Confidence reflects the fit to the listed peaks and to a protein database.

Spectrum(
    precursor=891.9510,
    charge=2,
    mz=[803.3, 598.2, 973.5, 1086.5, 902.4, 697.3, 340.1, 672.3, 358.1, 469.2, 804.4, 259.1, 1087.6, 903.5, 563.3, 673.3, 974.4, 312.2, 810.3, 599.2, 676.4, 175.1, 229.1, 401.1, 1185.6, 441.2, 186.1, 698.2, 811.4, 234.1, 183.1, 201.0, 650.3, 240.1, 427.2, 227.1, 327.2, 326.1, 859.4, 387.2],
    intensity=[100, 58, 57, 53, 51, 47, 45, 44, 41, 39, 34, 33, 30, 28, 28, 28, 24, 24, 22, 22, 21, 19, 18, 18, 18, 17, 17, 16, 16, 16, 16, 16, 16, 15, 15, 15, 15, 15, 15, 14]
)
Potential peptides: {"[Gln->pyro-Glu]-QEVEEVLAVMPSIAER": "99%"}
PTMs: cyclisation to pyroglutamate on the N-terminus; Formula: C77H127N19O27S; Calculated mass: 1781.8870 Da; Mass error: +0.3 ppm; Bond coverage: 9 of 15; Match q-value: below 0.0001
Identified fragments:
y1	175.1
a3	312.2
b3	340.1
y3-NH3	358.1
a4	441.2
b4	469.2
b5	598.2
b5 M+1	599.2
y6	672.3
b6	697.3
b6 M+1	698.2
y7	803.3
y7 M+1	804.4
b7	810.3
y8	902.4
y8 M+1	903.5
y9	973.5
y9 M+1	974.4
y10	1086.5
y10 M+1	1087.6
y11	1185.6

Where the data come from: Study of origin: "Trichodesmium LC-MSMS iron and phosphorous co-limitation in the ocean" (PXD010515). The origin of the sample is Trichodesmium erythraeum IMS101. Recorded for this sample: strain: IMS101. Protease: trypsin. Acquisition instrument: Orbitrap Fusion. The fragment scans are low resolution (about ±0.5 m/z).